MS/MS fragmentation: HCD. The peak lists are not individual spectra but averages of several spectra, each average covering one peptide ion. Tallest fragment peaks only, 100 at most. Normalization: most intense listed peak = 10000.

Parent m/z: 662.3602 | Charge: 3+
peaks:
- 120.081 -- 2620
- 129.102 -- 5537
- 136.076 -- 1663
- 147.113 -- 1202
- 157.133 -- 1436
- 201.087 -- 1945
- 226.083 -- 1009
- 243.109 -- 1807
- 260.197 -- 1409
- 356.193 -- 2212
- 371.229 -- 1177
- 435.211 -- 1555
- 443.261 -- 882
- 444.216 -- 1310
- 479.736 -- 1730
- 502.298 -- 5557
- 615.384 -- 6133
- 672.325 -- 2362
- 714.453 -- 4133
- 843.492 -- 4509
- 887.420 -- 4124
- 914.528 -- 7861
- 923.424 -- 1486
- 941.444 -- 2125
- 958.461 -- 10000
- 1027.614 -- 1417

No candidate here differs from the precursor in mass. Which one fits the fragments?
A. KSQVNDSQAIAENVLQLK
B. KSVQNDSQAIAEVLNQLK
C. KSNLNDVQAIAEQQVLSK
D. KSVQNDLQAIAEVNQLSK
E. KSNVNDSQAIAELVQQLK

B (KSVQNDSQAIAEVLNQLK). How many b and y ions match? 12 for A, 14 for B, 3 for C, 3 for D and 3 for E.

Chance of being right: 99%
Fragment annotation: b9 at 958.461, y8 at 914.528, y5 at 615.384, y4 at 502.298, y1-H2O at 129.102, y7 at 843.492, y6 at 714.453, b8 at 887.420, b6 at 672.325, internal-LNQ at 356.193, b9-NH3 at 941.444, internal-AE at 201.087, internal-QN at 243.109, b9²⁺ at 479.736, b8-H2O²⁺ at 435.211, y9 at 1027.614, y2 at 260.197, b8²⁺ at 444.216, y1 at 147.113, y3-NH3 at 371.229, b4 at 443.261